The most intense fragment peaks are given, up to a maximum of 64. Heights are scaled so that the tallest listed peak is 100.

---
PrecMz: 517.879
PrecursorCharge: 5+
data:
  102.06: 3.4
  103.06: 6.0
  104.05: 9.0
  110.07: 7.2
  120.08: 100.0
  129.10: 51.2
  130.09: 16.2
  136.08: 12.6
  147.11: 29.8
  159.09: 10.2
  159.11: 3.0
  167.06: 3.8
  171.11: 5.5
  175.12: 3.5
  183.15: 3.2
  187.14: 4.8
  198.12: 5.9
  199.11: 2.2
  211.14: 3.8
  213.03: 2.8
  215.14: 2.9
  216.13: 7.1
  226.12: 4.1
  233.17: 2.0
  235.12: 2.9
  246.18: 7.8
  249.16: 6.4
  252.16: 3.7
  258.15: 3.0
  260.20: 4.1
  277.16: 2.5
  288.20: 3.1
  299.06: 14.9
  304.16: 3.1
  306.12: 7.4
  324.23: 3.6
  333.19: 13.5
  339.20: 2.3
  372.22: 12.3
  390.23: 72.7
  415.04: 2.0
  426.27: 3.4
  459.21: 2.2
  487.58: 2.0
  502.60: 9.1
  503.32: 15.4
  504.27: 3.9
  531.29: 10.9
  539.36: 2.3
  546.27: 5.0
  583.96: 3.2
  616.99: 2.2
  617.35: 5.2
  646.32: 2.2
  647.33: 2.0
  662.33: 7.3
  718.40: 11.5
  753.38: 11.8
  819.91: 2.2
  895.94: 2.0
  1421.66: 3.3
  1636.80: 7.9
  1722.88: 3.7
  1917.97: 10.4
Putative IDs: {"KSPILVYGHM(+15.99)EPHMIVSFLGSVK": "90%", "KSPILVYGHMEPHM(+15.99)IVSFLGSVK": "10%"}
Too few site-determining ions to place the modification firmly.
Modified residues: oxidation on M10
Elemental formula: C119H189N29O31S2
Explained intensity: 73%
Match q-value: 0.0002
Residues the ladder does not order: K1-S2, P3-I4, V6-H13, S17-F18, G20-S21
Ion assignments for the first candidate: 102.06 E immonium; 104.05 M immonium; 110.07 H immonium; 120.08 F immonium; 129.10 y1-H2O; 130.09 y1-NH3; 136.08 Y immonium; 147.11 y1; 171.11 int LG; 183.15 int PI-CO; 198.12 b2-H2O; 199.11 b2-NH3; 211.14 int PI; 216.13 b2; 235.12 int PH; 246.18 y2; 252.16 y5^2; 258.15 int LGS; 324.23 int PIL; 372.22 y4-H2O; 390.23 y4; 426.27 b4; 502.60 b13^3; 503.32 y5; 539.36 b5; 546.27 b14^3; 583.96 b15^3; 616.99 b16^3; 753.38 b13^2; 1636.80 b14; 1917.97 b17-H2O

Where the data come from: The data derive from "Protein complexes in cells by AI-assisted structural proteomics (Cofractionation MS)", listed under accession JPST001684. Organism(s): Bacillus subtilis subsp. subtilis str. 168. The digest was prepared with trypsin. Instrument for these spectra: Q Exactive.